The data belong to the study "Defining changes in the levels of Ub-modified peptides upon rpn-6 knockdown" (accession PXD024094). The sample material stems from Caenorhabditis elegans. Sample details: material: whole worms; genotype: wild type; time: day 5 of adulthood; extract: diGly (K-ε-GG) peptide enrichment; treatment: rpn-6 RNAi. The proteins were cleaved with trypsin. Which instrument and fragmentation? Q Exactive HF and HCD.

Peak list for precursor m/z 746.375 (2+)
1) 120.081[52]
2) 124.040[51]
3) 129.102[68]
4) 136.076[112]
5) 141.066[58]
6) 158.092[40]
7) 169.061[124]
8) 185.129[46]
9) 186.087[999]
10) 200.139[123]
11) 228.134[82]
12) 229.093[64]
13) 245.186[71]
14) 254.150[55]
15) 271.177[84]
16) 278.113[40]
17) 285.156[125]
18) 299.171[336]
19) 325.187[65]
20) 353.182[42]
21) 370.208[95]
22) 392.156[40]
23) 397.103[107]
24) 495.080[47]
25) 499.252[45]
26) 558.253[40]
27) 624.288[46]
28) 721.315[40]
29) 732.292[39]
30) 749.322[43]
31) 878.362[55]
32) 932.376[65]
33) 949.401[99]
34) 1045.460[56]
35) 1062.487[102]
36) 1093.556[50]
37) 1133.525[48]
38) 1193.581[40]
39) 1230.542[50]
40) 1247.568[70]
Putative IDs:
1) ANIAEDK(+114.04)YNNIL, probability 0.99
PTMs: a diglycine remnant of ubiquitin on K7
Molecular formula: C64H102N18O23
Bond coverage: 6 of 11
Organism: Caenorhabditis elegans
Precursor neutral mass: 1490.735 Da
Peptide ends: one end was not made by the enzyme
Stretches of unproven order: A1-N2, D6-N9
What each peak is:
* 136.08 = Y immonium
* 158.09 = a2
* 169.06 = b2-NH3
* 185.13 = internal-IA
* 186.09 = b2
* 200.14 = internal-NI-CO
* 228.13 = internal-NI
* 229.09 = internal-NN
* 245.19 = y2
* 271.18 = a3
* 278.11 = internal-YN
* 299.17 = b3
* 353.18 = b4-NH3
* 370.21 = b4
* 392.16 = internal-YNN
* 499.25 = b5
* 558.25 = internal-AEDK(+114.04)
* 624.29 = b10++
* 1133.53 = b9
* 1193.58 = y9
* 1230.54 = b10-NH3
* 1247.57 = b10